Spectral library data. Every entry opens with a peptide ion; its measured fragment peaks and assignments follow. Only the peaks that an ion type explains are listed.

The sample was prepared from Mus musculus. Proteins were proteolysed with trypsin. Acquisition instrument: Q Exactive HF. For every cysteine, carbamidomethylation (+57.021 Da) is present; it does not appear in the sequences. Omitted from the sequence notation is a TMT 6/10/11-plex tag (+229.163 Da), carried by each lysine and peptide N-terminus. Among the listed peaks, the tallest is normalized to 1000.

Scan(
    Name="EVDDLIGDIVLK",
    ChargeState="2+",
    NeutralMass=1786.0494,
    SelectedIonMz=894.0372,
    msms={102.06: (39, "immonium E"), 201.12: (37, "DL-CO internal"), 229.12: (39, "DL internal"), 230.17: (821, "tag ion"), 286.14: (84, "IGD internal"), 330.13: (43, "VDD internal"), 331.22: (176, "a1"), 344.15: (48, "DDL internal"), 359.21: (410, "b1"), 359.25: (20, "y1-NH3"), 376.28: (502, "y1"), 385.21: (29, "GDIV internal"), 399.22: (26, "DLIG internal"), 430.29: (75, "a2"), 443.21: (14, "VDDL internal"), 457.23: (11, "DDLI internal"), 458.28: (128, "b2"), 489.36: (339, "y2"), 573.31: (347, "b3"), 588.43: (168, "y3"), 688.34: (1000, "b4"), 701.51: (196, "y4"), 773.43: (57, "a5"), 801.42: (370, "b5"), 816.54: (30, "y5"), 873.56: (154, "y6"), 886.51: (36, "a6"), 914.50: (148, "b6"), 971.52: (41, "b7"), 986.65: (60, "y7"), 1068.54: (12, "b8-H2O"), 1086.55: (418, "b8"), 1099.74: (55, "y8"), 1199.64: (106, "b9"), 1214.75: (30, "y9"), 1298.70: (67, "b10"), 1329.78: (31, "y10"), 1428.86: (11, "y11")}
)
How sure: confident

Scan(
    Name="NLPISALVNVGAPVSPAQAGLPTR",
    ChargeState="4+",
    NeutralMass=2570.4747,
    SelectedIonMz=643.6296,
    msms={101.07: (115, "immonium Q"), 158.09: (61, "y1-NH3"), 175.12: (266, "y1"), 226.12: (99, "GAP internal"), 230.17: (877, "tag ion"), 266.15: (138, "PVS-H2O internal"), 268.17: (70, "APV internal"), 271.14: (136, "NVG internal"), 280.17: (194, "PIS-H2O internal"), 284.16: (266, "PVS internal"), 297.16: (218, "PAQ internal"), 298.18: (63, "PIS internal"), 313.19: (65, "VNV internal"), 325.19: (61, "VGAP internal"), 344.21: (282, "b1"), 356.19: (306, "y3-NH3"), 373.22: (300, "y3"), 429.30: (141, "a2"), 457.30: (1000, "b2"), 543.33: (477, "y5"), 614.36: (417, "y6"), 667.44: (278, "b4"), 725.40: (108, "y7-NH3"), 736.46: (480, "b5-H2O"), 742.42: (314, "y7"), 754.47: (339, "b5"), 797.51: (112, "a6"), 807.49: (165, "b6-H2O"), 813.46: (221, "y8"), 825.51: (922, "b6"), 910.51: (499, "y9"), 938.59: (442, "b7"), 997.55: (374, "y10"), 1037.66: (85, "b8"), 1096.62: (82, "y11"), 1151.71: (90, "b9"), 1193.67: (214, "y12")}
)
How sure: confident